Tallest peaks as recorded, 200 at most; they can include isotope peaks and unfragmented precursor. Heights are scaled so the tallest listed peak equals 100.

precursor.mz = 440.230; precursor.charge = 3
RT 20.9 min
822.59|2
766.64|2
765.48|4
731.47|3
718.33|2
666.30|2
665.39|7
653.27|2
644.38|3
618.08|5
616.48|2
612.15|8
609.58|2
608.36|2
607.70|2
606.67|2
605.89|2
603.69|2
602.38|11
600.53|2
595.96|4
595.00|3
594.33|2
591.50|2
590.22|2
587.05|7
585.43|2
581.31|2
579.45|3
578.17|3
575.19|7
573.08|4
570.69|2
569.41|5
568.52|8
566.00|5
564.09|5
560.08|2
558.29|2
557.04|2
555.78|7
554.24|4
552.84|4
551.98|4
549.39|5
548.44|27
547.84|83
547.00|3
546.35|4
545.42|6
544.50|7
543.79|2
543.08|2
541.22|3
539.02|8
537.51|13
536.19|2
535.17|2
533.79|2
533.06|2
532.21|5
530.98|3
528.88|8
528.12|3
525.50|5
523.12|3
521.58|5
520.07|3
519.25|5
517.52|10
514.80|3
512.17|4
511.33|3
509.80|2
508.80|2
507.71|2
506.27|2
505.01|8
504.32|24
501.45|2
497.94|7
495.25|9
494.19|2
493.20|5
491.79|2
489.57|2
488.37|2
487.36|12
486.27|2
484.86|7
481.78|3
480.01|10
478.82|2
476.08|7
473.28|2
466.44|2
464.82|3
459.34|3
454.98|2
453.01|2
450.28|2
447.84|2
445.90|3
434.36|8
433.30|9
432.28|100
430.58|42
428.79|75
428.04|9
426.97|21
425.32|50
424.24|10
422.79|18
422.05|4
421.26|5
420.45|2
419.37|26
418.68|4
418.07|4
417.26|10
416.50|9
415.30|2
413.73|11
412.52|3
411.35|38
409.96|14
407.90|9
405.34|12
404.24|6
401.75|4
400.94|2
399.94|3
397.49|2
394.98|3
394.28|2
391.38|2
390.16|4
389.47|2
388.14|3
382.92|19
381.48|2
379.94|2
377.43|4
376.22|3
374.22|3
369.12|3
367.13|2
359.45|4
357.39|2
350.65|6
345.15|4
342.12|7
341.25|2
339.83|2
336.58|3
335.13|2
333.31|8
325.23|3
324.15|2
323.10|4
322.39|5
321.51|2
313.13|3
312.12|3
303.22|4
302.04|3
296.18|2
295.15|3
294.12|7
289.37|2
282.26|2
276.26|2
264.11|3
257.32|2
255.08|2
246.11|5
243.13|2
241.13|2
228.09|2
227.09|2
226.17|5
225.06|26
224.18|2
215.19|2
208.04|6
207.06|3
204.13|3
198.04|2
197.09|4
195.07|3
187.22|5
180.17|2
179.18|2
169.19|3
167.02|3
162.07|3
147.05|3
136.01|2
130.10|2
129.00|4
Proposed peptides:
- SHSGK(cam)YDLQVK (0.90)
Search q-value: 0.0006; Organism: Mus musculus; Observed mass: 1317.668 Da; Residues the ladder does not order: G4-K5, L8-Q9, V10-K11
What each peak is: 225.06 (b_2), 312.12 (b_3), 407.90 (b_7-H2O(2+)), 411.35 (y_10(3+)), 487.36 (y_4), 488.37 (y_4 M+1), 504.32 (y_8(2+)), 537.51 (b_9(2+)), 539.02 (y_9-H2O(2+)), 547.84 (y_9(2+)), 602.38 (y_5), 765.48 (y_6), 766.64 (y_6 M+1)

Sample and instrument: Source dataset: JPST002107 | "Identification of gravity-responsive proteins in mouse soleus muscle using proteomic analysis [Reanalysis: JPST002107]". Organism of origin: Mus musculus. The enzyme used for digestion was trypsin. Instrument = LTQ Orbitrap Elite; fragmentation = CID. MS2 resolution: low (0.5 m/z tolerance).